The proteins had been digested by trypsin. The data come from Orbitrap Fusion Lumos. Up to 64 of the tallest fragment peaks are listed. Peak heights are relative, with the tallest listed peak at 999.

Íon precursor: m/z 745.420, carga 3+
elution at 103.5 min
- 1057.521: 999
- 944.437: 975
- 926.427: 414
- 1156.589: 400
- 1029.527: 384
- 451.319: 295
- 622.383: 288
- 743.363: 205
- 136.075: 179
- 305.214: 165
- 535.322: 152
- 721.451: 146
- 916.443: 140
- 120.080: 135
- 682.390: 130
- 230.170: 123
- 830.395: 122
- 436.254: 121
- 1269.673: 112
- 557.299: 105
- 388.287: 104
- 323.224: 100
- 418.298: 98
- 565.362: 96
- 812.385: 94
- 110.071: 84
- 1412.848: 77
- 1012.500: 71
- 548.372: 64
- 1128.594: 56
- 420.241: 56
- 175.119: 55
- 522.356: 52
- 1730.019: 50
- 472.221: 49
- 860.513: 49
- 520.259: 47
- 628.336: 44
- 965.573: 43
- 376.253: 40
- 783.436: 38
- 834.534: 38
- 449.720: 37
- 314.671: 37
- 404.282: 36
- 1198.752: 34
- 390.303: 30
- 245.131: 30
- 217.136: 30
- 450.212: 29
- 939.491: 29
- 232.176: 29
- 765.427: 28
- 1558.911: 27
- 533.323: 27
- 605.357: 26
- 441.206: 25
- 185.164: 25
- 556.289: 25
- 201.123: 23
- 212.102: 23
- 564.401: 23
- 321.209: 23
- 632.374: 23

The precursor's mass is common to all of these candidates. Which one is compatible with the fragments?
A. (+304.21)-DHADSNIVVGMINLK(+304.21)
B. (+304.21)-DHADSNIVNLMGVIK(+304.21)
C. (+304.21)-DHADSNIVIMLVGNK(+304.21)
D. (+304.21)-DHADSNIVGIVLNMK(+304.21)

Option C.

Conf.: 0.99
Assigned peaks: 110.071 -> imm(H), 217.136 -> internal IM-CO, 245.131 -> internal IM, 305.214 -> tag ion, 314.671 -> b3++, 420.241 -> b1, 451.319 -> y1, 520.259 -> b7-H2O++, 557.299 -> b2, 565.362 -> y2, 605.357 -> y3-NH3, 622.383 -> y3, 628.336 -> b3, 721.451 -> y4, 743.363 -> b4, 812.385 -> b5-H2O, 830.395 -> b5, 834.534 -> y5, 916.443 -> a6, 926.427 -> b6-H2O, 944.437 -> b6, 965.573 -> y6, 1029.527 -> a7, 1057.521 -> b7, 1128.594 -> a8, 1156.589 -> b8, 1269.673 -> b9